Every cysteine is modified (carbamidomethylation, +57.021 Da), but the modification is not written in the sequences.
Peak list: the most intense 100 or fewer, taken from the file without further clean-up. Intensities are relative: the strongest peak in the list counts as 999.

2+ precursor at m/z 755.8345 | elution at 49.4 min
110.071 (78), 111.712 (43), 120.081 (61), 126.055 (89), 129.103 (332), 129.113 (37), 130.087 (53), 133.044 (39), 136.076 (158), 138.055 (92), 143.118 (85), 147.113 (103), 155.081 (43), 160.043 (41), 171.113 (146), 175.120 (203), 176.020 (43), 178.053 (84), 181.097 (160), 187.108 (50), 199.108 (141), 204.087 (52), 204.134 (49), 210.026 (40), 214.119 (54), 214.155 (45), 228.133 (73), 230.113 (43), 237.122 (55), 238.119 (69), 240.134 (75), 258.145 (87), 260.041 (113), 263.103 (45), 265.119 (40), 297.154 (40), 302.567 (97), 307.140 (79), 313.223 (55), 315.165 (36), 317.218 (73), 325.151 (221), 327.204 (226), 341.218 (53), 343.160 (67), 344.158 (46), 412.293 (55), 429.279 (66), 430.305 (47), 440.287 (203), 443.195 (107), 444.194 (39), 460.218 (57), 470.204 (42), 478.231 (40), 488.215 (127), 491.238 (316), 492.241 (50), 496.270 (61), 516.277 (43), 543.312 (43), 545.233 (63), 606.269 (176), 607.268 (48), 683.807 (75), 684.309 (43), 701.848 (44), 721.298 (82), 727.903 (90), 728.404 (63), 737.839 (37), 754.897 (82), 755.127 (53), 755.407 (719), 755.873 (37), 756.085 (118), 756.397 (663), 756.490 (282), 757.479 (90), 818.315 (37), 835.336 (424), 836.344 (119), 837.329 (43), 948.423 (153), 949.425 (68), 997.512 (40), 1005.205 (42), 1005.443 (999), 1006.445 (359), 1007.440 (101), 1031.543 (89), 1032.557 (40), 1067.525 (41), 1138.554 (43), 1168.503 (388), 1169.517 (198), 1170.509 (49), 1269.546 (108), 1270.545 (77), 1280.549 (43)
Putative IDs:
#1 SGPTYGINDDGCVR - 0.99
Theoretical neutral mass: 1509.6518 Da | Precursor mass error: +1.7 ppm | Matched intensity: 46% | Protein's organism: Tenebrio molitor | Observed mass: 1509.654 Da
Marked peaks: imm(R) at 129.113; imm(C(cam)) at 133.044; imm(Y) at 136.076; int. GI-CO at 143.118; int. GP at 155.081; int. GI at 171.113; y1 at 175.120; int. PT-H2O at 181.097; int. PT at 199.108; a3 at 214.119; int. IN at 228.133; int. TY-CO at 237.122; int. TY at 265.119; a4 at 315.165; b4-H2O at 325.151; b4 at 343.160; b5-H2O at 488.215; y4 at 491.238; y4 isotope at 492.241; b6-H2O at 545.233; y5 at 606.269; y5 isotope at 607.268; y12^2 at 683.807; y12^2 isotope at 684.309; y6 at 721.298; y7-NH3 at 818.315; y7 at 835.336; y7 isotope at 836.344; y8 at 948.423; y8 isotope at 949.425; y9 at 1005.443; y9 isotope at 1006.445; y10 at 1168.503; y11 at 1269.546; y11 isotope at 1270.545

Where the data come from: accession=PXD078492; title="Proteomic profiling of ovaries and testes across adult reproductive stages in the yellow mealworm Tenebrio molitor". The sample was prepared from Tenebrio molitor. Sample conditions: material: ovary; time: 1 days post-eclosion. Cleavage enzyme: trypsin. Acquired on Q Exactive HF with HCD.